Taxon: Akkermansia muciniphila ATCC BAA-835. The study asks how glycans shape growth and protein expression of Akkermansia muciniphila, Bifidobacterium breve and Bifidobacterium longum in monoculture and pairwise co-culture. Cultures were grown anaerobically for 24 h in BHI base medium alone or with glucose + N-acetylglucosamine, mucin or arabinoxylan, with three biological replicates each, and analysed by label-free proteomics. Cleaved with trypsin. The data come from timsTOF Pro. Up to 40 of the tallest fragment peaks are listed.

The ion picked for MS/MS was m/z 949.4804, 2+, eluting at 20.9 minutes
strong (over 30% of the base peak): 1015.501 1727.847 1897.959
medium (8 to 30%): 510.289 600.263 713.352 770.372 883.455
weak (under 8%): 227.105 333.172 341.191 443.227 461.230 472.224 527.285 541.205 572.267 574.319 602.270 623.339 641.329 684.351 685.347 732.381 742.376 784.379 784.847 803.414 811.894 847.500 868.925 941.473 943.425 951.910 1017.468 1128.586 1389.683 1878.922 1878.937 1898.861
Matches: {"AVPEIMELPDAGTLQEGK": "99%"}
Molecular formula: C82H136N20O29S
Calculated mass: 1896.9503 Da
Explained intensity: 84%
Backbone bonds with an ion: 10 of 17
From protein: Metal dependent phosphohydrolase (Amuc_0264, B2UMF8)
Taxon: Akkermansia muciniphila
Precursor neutral mass: 1896.946 Da
Residues the ladder does not order: A1-V2, P3-I5, P9-D10, G12-T13, E16-K18
Fragment ions:
333.17,y3
443.23,y4-H2O
461.23,y4
510.29,b5
574.32,y5
600.26,internal PEIME
641.33,b6
713.35,internal PEIMEL
732.38,y7
742.38,y14-H2O++
770.37,b7
803.41,y8
883.46,b8
1015.50,y10
1128.59,y11
1727.85,y16
1897.96,prec